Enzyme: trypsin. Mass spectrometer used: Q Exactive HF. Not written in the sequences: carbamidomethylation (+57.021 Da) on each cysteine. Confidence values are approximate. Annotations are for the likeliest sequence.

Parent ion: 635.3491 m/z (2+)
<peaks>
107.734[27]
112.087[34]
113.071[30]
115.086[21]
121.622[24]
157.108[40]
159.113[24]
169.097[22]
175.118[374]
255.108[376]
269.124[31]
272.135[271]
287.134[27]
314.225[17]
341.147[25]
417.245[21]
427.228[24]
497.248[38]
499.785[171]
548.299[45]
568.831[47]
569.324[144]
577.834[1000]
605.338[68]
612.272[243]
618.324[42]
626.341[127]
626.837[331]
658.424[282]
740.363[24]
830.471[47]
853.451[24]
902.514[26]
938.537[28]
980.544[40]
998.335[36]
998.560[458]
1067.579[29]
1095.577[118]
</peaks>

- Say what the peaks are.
  y1+ +R 175.118
y3+ +LE 417.245
y5+ +KL 658.424
y7+ +GD 830.471
y9+ +PA 998.560
y9++ 499.785
y10++ +R 577.834
b2+ +DR 272.135
b5+ +PAG 497.248
b6+ +D 612.272
b7+ +K 740.363
b8+ +L 853.451
b8++ 427.228
b10+ +LE 1095.577
y1-H2O+ 157.108
y2-NH3+ 287.134
y9-H2O+ 980.544
y10-H2O++ 568.831
y10-NH3++ 569.324
b2-NH3+ 255.108
a10+ 1067.579
precursor-H2O++ 626.341
precursor-NH3++ 626.837
PA internal 169.097
PAGD internal 341.147
R-NH3 immonium 112.087

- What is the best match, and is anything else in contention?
  DRPAGDKLLER, probability 0.99

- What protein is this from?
  Nephrocystin 3-like N-terminal domain-containing protein (ASPBRDRAFT_211648, A0A1L9U3L0), residues 1212 to 1222.

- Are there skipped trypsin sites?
  1; cleavage was missed after K7.

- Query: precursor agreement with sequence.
  We calculate m/z 635.3491, so the error is 0.0 ppm.

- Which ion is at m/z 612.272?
  m/z 612.272 is labelled b6+, which refers to the first 6 residues (DRPAGD), charge 1+.